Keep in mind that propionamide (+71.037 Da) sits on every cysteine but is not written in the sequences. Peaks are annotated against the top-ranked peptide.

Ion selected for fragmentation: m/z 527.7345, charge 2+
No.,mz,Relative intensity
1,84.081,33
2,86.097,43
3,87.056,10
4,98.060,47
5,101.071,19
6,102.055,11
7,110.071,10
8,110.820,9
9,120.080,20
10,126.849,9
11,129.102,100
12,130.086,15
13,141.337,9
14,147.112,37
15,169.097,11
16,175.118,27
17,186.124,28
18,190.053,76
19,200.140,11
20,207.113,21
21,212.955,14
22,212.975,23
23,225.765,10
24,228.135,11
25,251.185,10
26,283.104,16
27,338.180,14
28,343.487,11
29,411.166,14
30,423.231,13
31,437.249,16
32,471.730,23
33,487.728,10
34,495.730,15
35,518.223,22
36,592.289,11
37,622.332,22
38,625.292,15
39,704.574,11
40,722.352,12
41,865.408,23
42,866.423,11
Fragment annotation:
175.118,y1
338.180,y2
437.249,y3
622.332,y5
865.408,y7
190.053,b1
495.730,precursor-64(2+)
87.056,Imm-N
101.071,Imm-Q
102.055,Imm-E
Likeliest peptide: [Acetyl]-M[Oxidation]ENGQVYR, 99%
Mods: acetylation on the N-terminus and oxidation on M1; Formula: C43H67N13O16S; Precursor mass error: -0.5 ppm; Intensity explained: 27%; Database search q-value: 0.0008; Protein match: CKLF like MARVEL transmembrane domain containing 6 (CMTM6, A0AAA9TGQ9); Location: 1-8; Taxon: Bos taurus; Neutral mass: 1053.454 Da; Stretches of unproven order: E2-N3, G4-Q5

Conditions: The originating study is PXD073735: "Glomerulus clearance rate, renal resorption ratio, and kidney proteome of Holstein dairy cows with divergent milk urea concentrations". Sample origin: Bos taurus. Conditions of this sample: strain: German Holstein; material: kidney cortex and medulla; medium: total mixed ration, 15% crude protein. Proteins were subjected to digestion with trypsin. Spectra were acquired on Q Exactive HF.